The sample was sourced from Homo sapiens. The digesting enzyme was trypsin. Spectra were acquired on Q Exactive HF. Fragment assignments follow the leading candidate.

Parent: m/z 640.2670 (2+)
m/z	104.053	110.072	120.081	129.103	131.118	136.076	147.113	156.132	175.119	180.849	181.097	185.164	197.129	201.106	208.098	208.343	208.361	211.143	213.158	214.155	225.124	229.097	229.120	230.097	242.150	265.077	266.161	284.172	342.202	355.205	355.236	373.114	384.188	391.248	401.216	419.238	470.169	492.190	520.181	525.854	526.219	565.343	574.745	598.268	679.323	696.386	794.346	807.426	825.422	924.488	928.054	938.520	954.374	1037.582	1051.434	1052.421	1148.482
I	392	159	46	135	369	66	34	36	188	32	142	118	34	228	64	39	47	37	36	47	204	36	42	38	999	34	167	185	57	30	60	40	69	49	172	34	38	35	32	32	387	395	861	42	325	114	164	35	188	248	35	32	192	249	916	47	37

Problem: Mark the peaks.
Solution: 175.119: y1; 401.216: y3; 679.323: y5; 794.346: y6; 954.374: y7; 1051.434: y8; 526.219: y8²⁺; 1148.482: y9; 574.745: y9²⁺; 229.097: b2; 384.188: y3-NH3; 201.106: a2; 373.114: PC[Carbamidomethyl]D internal; 470.169: PPC[Carbamidomethyl]D internal; 104.053: Imm-M; 120.081: Imm-F

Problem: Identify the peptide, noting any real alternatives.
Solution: MPPC[Carbamidomethyl]DFMPER
Posterior probability: 0.99
Lower-ranked matches: none